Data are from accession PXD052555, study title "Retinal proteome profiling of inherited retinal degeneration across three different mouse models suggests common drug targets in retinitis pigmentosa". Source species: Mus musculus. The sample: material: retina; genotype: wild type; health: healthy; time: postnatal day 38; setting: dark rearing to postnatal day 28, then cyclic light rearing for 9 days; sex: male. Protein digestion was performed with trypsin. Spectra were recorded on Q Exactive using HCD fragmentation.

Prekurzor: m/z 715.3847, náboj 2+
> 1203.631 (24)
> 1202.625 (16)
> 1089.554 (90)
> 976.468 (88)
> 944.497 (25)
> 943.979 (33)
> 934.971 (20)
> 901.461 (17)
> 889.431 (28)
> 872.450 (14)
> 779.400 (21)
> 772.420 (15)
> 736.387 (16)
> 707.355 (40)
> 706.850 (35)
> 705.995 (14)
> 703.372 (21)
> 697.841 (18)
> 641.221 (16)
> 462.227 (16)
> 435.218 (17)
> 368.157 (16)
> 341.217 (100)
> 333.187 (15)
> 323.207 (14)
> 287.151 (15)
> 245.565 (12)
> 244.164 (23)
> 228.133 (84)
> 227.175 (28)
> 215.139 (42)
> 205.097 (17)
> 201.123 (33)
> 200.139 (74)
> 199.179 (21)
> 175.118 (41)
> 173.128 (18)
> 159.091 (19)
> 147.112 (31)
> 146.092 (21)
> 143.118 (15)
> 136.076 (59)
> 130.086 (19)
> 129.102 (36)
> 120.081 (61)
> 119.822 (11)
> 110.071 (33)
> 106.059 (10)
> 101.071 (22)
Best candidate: NLLLSGEQLEASR, probability 99%
Modifications: none; Molecular formula: C60H104N18O22; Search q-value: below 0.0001; From protein: Sideroflexin-3 (Sfxn3, Q91V61); Neutral mass: 1428.755 Da; Residues the ladder does not order: N1-L2, G6-E7, Q8-L9, A11-S12
Matched peaks: {"immonium Q": 101.07, "y1+": 175.12, "a2+": 200.14, "b2+": 228.13, "b3-H2O+": 323.21, "y3+": 333.19, "b3+": 341.22, "y4+": 462.23, "y6+": 703.37, "y8+": 889.43, "y9+": 976.47, "y10+": 1089.55, "y11+": 1202.63}